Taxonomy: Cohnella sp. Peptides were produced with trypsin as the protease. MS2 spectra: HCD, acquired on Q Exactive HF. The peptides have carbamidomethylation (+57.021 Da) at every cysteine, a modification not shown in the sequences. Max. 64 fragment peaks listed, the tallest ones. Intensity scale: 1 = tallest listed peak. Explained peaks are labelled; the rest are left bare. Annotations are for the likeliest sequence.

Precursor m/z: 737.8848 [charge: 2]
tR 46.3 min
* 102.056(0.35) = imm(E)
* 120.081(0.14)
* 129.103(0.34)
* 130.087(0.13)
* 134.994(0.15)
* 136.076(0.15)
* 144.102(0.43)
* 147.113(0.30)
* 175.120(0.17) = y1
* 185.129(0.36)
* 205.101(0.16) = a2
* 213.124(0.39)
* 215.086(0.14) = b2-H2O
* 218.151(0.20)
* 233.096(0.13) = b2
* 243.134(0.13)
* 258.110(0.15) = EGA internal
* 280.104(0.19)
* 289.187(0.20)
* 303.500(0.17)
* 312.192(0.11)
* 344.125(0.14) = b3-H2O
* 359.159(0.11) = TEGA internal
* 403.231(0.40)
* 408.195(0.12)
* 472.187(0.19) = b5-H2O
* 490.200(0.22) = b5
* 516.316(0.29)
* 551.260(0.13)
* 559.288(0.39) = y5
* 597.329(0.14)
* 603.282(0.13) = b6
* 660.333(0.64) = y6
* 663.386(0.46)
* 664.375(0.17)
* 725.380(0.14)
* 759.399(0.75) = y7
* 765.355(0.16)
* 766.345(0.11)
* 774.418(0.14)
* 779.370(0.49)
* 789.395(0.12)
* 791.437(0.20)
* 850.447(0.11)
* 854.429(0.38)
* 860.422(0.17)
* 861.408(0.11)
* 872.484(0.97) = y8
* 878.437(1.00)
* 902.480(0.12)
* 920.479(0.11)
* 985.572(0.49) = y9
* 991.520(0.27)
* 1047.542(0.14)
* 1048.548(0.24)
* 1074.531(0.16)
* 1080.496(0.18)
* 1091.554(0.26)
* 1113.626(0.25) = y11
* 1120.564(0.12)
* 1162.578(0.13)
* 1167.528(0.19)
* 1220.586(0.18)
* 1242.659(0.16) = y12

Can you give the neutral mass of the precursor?
Evaluating 2 × (m/z − 1.00728) gives 1473.755 Da.

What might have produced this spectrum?
MTEGAILVTPATDR - high, 99%
Probably mixed in: LGEHNIDVLEGNEQFINAAK, 3+, precursor 737.71. Ions: 147.113 y1 | 218.151 y2 | 289.187 y3 | 403.231 y4 | 516.316 y5 | 551.260 b5 | 663.386 y6 | 779.370 b7 | 791.437 y7 | 878.437 b8 | 920.479 y8 | 991.520 b9 | 1091.554 y10 | 1120.564 b10 | 1220.586 y11